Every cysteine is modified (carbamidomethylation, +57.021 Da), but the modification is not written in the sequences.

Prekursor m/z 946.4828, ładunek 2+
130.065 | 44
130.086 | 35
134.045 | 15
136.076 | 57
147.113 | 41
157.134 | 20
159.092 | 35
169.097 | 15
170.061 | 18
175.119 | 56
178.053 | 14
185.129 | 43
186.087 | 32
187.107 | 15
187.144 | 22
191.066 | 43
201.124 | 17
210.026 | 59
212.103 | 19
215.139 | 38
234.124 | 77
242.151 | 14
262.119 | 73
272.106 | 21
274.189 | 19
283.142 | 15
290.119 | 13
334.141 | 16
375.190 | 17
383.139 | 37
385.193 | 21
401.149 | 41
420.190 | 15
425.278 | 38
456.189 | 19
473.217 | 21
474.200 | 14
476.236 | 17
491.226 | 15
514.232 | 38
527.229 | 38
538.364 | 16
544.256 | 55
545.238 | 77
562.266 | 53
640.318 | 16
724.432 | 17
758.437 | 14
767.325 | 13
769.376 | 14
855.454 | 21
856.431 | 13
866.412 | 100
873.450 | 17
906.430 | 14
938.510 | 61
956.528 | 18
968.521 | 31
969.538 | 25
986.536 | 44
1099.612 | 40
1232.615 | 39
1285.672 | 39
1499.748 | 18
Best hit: NFGTAAPTLLIEGMTLAGD (confidence 90%)
Molecular formula: C83H134N20O28S; Calculated monoisotopic mass: 1890.9397 Da; Cleavages seen: 12 of 18; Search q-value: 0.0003; Precursor neutral mass: 1890.951 Da
Annotation: 134.045 = y1, 191.066 = y2, 375.190 = y4, 476.236 = y5, 906.430 = y9, 262.119 = b2, 420.190 = b4, 491.226 = b5, 562.266 = b6, 873.450 = b9, 986.536 = b10, 1099.612 = b11, 1285.672 = b13, 473.217 = b5-18, 474.200 = b5-17, 544.256 = b6-18, 545.238 = b6-17, 856.431 = b9-17, 968.521 = b10-18, 1499.748 = b15-18, 234.124 = a2, 242.151 = int LAG, 272.106 = int GMT-18, 290.119 = int GMT, 425.278 = int PTLL, 538.364 = int PTLLI

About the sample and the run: Digestion enzyme: trypsin. Source instrument: Q Exactive.